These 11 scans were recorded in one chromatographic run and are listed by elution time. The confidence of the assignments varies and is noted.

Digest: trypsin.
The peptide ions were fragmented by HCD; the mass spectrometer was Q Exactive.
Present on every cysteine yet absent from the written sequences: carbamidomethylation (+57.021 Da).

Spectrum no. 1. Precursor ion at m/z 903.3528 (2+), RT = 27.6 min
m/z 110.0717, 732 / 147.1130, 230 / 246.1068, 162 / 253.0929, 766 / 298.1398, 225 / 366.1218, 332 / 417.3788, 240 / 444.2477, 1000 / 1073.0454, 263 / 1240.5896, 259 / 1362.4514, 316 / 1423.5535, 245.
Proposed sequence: HDMGASCEDTEEPAEK - 60%
Marked peaks: 110.0717 (imm. H) | 147.1130 (y1+) | 253.0929 (b2+) | 298.1398 (int(EPA)) | 366.1218 (b3-H2O+) | 444.2477 (y4+) | 1362.4514 (b12+)

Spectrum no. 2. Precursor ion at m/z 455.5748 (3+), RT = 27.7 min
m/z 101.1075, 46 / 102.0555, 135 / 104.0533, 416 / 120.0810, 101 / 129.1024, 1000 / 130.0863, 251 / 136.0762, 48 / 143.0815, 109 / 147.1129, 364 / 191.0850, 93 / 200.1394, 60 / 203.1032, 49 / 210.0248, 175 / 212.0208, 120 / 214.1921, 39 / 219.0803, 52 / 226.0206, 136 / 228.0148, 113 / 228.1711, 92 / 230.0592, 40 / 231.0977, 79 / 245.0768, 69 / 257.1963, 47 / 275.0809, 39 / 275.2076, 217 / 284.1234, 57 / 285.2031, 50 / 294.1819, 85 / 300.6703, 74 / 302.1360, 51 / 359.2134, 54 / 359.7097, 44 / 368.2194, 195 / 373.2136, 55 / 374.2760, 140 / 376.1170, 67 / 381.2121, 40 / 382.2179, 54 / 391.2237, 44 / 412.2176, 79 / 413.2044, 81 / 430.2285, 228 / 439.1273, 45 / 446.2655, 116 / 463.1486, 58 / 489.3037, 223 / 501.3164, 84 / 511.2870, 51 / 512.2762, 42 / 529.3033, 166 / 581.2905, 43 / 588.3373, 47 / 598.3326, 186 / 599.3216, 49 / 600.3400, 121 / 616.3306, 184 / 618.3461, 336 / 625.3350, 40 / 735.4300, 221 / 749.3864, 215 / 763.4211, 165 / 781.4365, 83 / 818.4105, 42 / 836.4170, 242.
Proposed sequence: KATEVSMEDVKK - 99%
Marked peaks: 101.1075 (a1+) | 102.0555 (imm. E) | 104.0533 (imm. M) | 129.1024 (y1-H2O+) | 130.0863 (y1-NH3+) | 147.1129 (y1+) | 191.0850 (int(SM-CO)) | 200.1394 (b2+) | 203.1032 (int(TE-CO)) | 219.0803 (int(SM)) | 228.1711 (int(VK)) | 231.0977 (int(TE)) | 245.0768 (int(ED)) | 257.1963 (y2-H2O+) | 275.2076 (y2+) | 284.1234 (int(ATE-H2O)) | 300.6703 (y5-H2O++) | 302.1360 (int(ATE)) | 374.2760 (y3+) | 376.1170 (int(MED)) | 412.2176 (b4-H2O+) | 413.2044 (b4-NH3+) | 430.2285 (b4+) | 463.1486 (int(SMED)) | 489.3037 (y4+) | 511.2870 (b5-H2O+) | 512.2762 (b5-NH3+) | 529.3033 (b5+) | 588.3373 (a6+) | 600.3400 (y5-H2O+) | 616.3306 (b6+) | 618.3461 (y5+) | 749.3864 (y6+) | 818.4105 (y7-H2O+) | 836.4170 (y7+)

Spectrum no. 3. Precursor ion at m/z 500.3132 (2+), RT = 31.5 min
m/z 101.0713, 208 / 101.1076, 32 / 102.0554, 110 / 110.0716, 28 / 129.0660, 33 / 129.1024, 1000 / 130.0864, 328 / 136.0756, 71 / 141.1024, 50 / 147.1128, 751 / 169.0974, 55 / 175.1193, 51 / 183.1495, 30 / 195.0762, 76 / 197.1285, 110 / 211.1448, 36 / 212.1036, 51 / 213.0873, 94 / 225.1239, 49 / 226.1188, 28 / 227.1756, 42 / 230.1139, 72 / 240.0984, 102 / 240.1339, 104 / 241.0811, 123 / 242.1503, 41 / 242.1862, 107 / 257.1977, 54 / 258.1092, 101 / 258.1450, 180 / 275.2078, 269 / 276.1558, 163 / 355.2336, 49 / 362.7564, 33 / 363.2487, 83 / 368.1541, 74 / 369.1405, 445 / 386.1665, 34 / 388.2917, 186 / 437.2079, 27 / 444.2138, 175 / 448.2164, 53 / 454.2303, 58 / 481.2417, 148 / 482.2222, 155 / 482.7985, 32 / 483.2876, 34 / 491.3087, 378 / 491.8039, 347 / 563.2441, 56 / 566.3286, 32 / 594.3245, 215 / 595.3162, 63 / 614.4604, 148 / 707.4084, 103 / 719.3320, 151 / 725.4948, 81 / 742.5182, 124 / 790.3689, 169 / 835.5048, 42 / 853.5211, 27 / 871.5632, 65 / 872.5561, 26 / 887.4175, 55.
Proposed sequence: QEQLLLKK - 99%
Marked peaks: 101.0713 (a1+) | 101.1076 (imm. K) | 102.0554 (imm. E) | 129.1024 (y1-H2O+) | 130.0864 (y1-NH3+) | 147.1128 (y1+) | 227.1756 (int(LL)) | 230.1139 (a2+) | 240.0984 (b2-H2O+) | 241.0811 (b2-NH3+) | 242.1503 (int(QL)) | 242.1862 (int(LK)) | 257.1977 (y2-H2O+) | 258.1092 (b2+) | 275.2078 (y2+) | 355.2336 (int(QLL)) | 363.2487 (y6-NH3++) | 368.1541 (b3-H2O+) | 369.1405 (b3-NH3+) | 386.1665 (b3+) | 388.2917 (y3+) | 481.2417 (b4-H2O+) | 482.2222 (b4-NH3+) | 491.3087 (prec-H2O++) | 491.8039 (prec-NH3++) | 594.3245 (b5-H2O+) | 614.4604 (y5+) | 707.4084 (b6-H2O+) | 725.4948 (y6-NH3+) | 742.5182 (y6+) | 835.5048 (b7-H2O+) | 853.5211 (b7+) | 871.5632 (y7+)

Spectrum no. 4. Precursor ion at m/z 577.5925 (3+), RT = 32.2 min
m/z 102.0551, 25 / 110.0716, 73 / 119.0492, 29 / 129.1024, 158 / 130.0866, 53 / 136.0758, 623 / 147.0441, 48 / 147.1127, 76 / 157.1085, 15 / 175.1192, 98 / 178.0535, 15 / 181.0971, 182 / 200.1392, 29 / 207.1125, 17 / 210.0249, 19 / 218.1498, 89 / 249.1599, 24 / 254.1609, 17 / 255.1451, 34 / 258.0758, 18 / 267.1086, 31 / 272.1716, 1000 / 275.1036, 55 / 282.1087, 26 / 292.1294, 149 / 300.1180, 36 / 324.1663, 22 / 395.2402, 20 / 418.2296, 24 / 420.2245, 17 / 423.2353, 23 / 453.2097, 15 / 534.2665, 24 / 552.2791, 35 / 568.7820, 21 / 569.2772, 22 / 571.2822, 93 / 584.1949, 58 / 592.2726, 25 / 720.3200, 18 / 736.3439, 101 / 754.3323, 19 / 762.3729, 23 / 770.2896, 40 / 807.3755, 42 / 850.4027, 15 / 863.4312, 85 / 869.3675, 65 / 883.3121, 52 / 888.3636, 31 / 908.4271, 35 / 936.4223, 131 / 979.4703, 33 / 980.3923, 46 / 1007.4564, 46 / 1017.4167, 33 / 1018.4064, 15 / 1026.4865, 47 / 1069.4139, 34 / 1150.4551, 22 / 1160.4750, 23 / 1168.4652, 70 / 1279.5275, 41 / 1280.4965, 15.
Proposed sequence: YQVSVHESDDPSDPR - 90%
Marked peaks: 102.0551 (imm. E) | 110.0716 (imm. H) | 136.0758 (imm. Y) | 157.1085 (y1-H2O+) | 175.1192 (y1+) | 254.1609 (y2-H2O+) | 255.1451 (y2-NH3+) | 267.1086 (int(HE)) | 272.1716 (y2+) | 275.1036 (b2-NH3+) | 282.1087 (int(DPS-H2O)) | 292.1294 (b2+) | 300.1180 (int(DPS)) | 324.1663 (int(SVH)) | 423.2353 (int(VSVH)) | 453.2097 (int(SVHE)) | 571.2822 (y5+) | 720.3200 (y13++) | 888.3636 (y8+) | 1017.4167 (y9+) | 1160.4750 (b10+)

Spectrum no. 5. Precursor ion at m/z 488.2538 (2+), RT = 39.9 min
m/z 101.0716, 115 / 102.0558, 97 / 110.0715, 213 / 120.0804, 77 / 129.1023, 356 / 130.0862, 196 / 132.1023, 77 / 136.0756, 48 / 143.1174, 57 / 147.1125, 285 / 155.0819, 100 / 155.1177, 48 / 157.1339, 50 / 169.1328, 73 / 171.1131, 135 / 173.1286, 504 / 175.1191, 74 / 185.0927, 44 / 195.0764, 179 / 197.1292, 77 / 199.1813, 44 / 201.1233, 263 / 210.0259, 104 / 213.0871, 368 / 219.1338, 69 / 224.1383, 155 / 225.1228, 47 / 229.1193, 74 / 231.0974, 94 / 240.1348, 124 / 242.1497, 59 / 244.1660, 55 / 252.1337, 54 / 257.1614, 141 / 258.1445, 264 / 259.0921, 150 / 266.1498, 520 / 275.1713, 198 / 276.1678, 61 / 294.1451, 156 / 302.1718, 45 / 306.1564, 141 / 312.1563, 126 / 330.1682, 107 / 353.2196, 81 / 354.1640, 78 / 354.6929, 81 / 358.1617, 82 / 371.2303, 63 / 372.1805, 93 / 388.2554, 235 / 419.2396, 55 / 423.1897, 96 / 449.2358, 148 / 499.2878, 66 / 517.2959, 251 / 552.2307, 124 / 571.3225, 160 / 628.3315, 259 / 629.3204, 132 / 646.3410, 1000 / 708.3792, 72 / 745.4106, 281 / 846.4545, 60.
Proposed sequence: [+42.0106]-STVEELQK - 99%
Marked peaks: 101.0716 (imm. Q) | 102.0558 (a1+) | 129.1023 (y1-H2O+) | 130.0862 (y1-NH3+) | 147.1125 (y1+) | 173.1286 (int(TV-CO)) | 201.1233 (int(TV)) | 213.0871 (b2-H2O+) | 229.1193 (int(VE)) | 231.0974 (b2+) | 242.1497 (int(LQ)) | 257.1614 (y2-H2O+) | 258.1445 (y2-NH3+) | 259.0921 (int(EE)) | 275.1713 (y2+) | 302.1718 (a3+) | 312.1563 (b3-H2O+) | 330.1682 (b3+) | 358.1617 (int(VEE)) | 371.2303 (y3-NH3+) | 388.2554 (y3+) | 499.2878 (y4-H2O+) | 517.2959 (y4+) | 628.3315 (y5-H2O+) | 629.3204 (y5-NH3+) | 646.3410 (y5+) | 745.4106 (y6+) | 846.4545 (y7+)

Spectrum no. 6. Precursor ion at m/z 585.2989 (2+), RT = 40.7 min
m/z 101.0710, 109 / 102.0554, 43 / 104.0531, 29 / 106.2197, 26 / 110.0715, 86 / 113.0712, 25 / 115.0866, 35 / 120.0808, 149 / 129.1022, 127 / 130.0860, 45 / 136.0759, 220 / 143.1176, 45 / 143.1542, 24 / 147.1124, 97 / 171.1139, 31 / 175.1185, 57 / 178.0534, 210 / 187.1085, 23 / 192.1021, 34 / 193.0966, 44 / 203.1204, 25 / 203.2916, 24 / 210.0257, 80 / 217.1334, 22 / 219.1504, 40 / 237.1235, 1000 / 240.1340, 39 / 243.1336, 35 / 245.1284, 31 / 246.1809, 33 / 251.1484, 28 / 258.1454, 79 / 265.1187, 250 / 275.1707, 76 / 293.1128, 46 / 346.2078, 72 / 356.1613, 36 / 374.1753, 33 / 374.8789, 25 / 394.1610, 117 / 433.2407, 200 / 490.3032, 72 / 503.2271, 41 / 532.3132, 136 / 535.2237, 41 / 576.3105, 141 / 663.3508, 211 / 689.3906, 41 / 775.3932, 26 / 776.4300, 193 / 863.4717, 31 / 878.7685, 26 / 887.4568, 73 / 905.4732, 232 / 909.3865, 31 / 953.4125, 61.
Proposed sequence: TYELMVSAQK - 99%
Marked peaks: 101.0710 (imm. Q) | 102.0554 (imm. E) | 104.0531 (imm. M) | 129.1022 (y1-H2O+) | 130.0860 (y1-NH3+) | 136.0759 (imm. Y) | 147.1124 (y1+) | 187.1085 (int(VS)) | 237.1235 (a2+) | 243.1336 (int(EL)) | 258.1454 (y2-NH3+) | 265.1187 (b2+) | 275.1707 (y2+) | 293.1128 (int(YE)) | 346.2078 (y3+) | 356.1613 (int(ELM-H2O)) | 374.1753 (int(ELM)) | 394.1610 (b3+) | 433.2407 (y4+) | 532.3132 (y5+) | 663.3508 (y6+) | 776.4300 (y7+) | 887.4568 (y8-H2O+) | 905.4732 (y8+)

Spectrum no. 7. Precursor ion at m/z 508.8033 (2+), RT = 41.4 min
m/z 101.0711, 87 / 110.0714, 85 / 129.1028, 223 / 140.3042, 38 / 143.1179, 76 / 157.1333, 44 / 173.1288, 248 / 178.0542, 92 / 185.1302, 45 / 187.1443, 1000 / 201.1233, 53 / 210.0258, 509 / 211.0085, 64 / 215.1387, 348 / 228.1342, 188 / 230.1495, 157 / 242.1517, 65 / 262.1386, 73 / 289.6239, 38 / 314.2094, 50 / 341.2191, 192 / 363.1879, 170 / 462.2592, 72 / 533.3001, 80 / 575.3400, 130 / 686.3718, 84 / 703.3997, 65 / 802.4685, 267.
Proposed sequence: TIVQIVTKD - 99%
Marked peaks: 101.0711 (imm. Q) | 173.1288 (int(VT-CO)) | 187.1443 (a2+) | 201.1233 (int(VT)) | 215.1387 (b2+) | 228.1342 (int(VQ)) | 230.1495 (int(TK)) | 242.1517 (int(QI)) | 262.1386 (y2+) | 314.2094 (b3+) | 341.2191 (int(IVQ)) | 363.1879 (y3+) | 462.2592 (y4+) | 575.3400 (y5+) | 686.3718 (y6-NH3+) | 703.3997 (y6+) | 802.4685 (y7+)

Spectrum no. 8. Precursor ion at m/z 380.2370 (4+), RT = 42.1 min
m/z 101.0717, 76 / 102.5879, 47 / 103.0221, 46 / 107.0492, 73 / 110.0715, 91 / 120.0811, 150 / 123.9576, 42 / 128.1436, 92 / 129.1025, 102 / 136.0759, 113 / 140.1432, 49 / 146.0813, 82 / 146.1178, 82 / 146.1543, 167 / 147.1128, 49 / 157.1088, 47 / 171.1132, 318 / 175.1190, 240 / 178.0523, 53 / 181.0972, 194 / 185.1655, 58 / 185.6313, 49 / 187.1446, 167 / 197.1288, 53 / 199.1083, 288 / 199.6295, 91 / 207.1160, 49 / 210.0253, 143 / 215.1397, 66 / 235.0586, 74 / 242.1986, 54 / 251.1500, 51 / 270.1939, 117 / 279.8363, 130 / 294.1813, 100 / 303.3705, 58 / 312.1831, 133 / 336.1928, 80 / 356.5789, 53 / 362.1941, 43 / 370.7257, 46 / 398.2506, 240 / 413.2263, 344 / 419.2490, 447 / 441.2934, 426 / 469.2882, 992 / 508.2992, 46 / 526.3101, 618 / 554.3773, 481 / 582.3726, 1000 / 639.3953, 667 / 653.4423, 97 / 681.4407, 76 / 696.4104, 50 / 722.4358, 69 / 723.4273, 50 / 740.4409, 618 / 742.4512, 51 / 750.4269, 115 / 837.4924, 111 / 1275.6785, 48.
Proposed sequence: RIQALVPTILTHR - 99%
Marked peaks: 101.0717 (imm. Q) | 110.0715 (imm. H) | 157.1088 (y1-H2O+) | 171.1132 (int(PT-CO)) | 175.1190 (y1+) | 181.0972 (int(PT-H2O)) | 187.1446 (int(TI-CO)) | 197.1288 (int(VP)) | 199.1083 (int(PT)) | 199.6295 (b3++) | 207.1160 (y3++) | 215.1397 (int(TI)) | 242.1986 (a2+) | 270.1939 (b2+) | 279.8363 (y7+++) | 370.7257 (y6++) | 398.2506 (b3+) | 413.2263 (y3+) | 419.2490 (y7++) | 441.2934 (a4+) | 469.2882 (b4+) | 508.2992 (y4-H2O+) | 526.3101 (y4+) | 554.3773 (a5+) | 582.3726 (b5+) | 639.3953 (y5+) | 653.4423 (a6+) | 681.4407 (b6+) | 722.4358 (y6-H2O+) | 740.4409 (y6+) | 837.4924 (y7+)

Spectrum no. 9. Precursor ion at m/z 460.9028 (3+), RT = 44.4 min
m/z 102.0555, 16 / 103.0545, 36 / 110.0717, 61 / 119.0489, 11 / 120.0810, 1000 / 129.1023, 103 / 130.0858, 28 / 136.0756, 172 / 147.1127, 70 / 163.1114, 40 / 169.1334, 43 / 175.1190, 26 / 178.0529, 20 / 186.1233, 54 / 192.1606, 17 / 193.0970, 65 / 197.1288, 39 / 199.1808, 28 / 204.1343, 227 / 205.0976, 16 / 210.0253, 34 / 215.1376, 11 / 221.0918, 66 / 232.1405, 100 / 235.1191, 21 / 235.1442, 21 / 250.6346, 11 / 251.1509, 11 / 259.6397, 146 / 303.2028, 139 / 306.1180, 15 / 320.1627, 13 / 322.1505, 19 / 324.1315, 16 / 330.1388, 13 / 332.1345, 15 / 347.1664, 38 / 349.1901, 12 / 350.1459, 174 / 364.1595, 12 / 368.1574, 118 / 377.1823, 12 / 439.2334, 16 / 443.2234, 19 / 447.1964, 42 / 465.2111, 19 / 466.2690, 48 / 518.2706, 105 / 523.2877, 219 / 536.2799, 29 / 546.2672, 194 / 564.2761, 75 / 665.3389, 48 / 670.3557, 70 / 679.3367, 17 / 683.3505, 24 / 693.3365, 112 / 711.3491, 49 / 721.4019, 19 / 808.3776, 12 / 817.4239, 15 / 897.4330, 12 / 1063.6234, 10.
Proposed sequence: ETHPVFFGYVGK - 99%
Marked peaks: 102.0555 (a1+) | 110.0717 (imm. H) | 120.0810 (imm. F) | 129.1023 (y1-H2O+) | 130.0858 (y1-NH3+) | 136.0756 (imm. Y) | 147.1127 (y1+) | 169.1334 (int(PV-CO)) | 186.1233 (y2-H2O+) | 193.0970 (int(GY-CO)) | 197.1288 (int(PV)) | 204.1343 (y2+) | 205.0976 (int(FG)) | 221.0918 (int(GY)) | 235.1191 (int(HP)) | 303.2028 (y3+) | 320.1627 (int(GYV)) | 350.1459 (b3-H2O+) | 368.1574 (b3+) | 377.1823 (int(GYVG)) | 447.1964 (b4-H2O+) | 465.2111 (b4+) | 466.2690 (y4+) | 523.2877 (y5+) | 536.2799 (a5+) | 546.2672 (b5-H2O+) | 564.2761 (b5+) | 670.3557 (y6+) | 683.3505 (a6+) | 693.3365 (b6-H2O+) | 711.3491 (b6+) | 817.4239 (y7+) | 897.4330 (b8-H2O+)

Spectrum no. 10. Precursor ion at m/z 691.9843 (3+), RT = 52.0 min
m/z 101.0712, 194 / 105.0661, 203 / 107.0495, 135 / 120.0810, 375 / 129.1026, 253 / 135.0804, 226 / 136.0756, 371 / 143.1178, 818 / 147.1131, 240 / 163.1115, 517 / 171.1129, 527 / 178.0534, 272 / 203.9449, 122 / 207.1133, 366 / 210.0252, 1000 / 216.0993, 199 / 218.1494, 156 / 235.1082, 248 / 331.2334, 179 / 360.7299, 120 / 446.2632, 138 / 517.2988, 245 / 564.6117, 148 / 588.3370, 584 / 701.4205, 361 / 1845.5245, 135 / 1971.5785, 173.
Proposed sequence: AVSFYDGDQDM[+15.9949]QLAADLAK - 90%
Marked peaks: 101.0712 (imm. Q) | 120.0810 (imm. F) | 129.1026 (y1-H2O+) | 136.0756 (imm. Y) | 143.1178 (a2+) | 147.1131 (y1+) | 171.1129 (b2+) | 207.1133 (int(SF-CO)) | 218.1494 (y2+) | 235.1082 (int(SF)) | 331.2334 (y3+) | 446.2632 (y4+) | 517.2988 (y5+) | 588.3370 (y6+) | 701.4205 (y7+)

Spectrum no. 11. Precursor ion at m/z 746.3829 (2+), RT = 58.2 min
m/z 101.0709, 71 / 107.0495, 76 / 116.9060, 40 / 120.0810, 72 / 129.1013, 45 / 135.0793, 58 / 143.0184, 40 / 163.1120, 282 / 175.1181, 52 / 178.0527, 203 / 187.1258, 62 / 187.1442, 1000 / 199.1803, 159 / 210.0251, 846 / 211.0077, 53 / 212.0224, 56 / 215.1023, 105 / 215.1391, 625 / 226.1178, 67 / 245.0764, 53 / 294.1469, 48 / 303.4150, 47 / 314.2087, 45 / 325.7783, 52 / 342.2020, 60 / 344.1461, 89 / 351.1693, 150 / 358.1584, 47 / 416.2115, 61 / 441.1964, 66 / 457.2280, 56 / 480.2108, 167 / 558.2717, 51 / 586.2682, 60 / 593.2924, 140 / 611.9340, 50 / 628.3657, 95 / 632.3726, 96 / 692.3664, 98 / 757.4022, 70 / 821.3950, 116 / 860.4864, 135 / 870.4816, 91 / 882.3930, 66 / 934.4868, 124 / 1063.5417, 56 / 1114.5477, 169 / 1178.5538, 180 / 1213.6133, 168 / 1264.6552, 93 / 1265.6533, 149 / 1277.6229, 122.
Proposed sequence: TLVDELEVIEGM[+15.9949]K - 99%
Marked peaks: 129.1013 (y1-H2O+) | 187.1442 (a2+) | 215.1023 (int(VD)) | 215.1391 (b2+) | 245.0764 (int(DE)) | 294.1469 (y2+) | 314.2087 (b3+) | 342.2020 (int(LEV)) | 344.1461 (int(VDE)) | 351.1693 (y3+) | 358.1584 (int(DEL)) | 416.2115 (y4-CH4SO+) | 457.2280 (int(LVDE)) | 480.2108 (y4+) | 558.2717 (b5+) | 593.2924 (y5+) | 628.3657 (y6-CH4SO+) | 692.3664 (y6+) | 757.4022 (y7-CH4SO+) | 821.3950 (y7+) | 934.4868 (y8+) | 1063.5417 (y9+) | 1178.5538 (y10+) | 1277.6229 (y11+)